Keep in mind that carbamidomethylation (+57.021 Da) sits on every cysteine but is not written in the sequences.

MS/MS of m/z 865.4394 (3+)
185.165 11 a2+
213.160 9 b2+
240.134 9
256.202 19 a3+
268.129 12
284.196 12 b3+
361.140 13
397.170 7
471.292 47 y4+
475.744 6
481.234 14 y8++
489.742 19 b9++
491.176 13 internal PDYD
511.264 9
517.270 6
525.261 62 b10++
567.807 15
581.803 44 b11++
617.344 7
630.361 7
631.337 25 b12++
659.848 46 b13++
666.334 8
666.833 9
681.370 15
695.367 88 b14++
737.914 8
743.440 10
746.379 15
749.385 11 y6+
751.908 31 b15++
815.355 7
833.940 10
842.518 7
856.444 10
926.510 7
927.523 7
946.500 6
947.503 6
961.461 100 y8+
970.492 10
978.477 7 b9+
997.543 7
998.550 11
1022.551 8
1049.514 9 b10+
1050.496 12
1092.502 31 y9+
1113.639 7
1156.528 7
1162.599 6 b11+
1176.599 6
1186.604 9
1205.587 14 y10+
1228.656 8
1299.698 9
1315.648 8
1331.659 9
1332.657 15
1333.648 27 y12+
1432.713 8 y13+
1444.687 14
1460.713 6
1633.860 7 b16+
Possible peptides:
1. LVAYHEAGHALVGALMPDYDPVQK (99%)
Monoisotopic mass: 2593.2999 Da | Bonds covered: 12 of 23 | Residues whose order the peaks leave open: L1-V2, Y4-H9, P17-D18, Y19-D20, P21-K24

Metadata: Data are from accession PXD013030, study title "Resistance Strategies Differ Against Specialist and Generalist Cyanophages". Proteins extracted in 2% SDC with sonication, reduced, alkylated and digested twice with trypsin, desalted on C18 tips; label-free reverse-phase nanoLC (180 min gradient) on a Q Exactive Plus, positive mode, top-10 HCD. Enzyme used for proteolysis: trypsin. How were the ions fragmented? By HCD.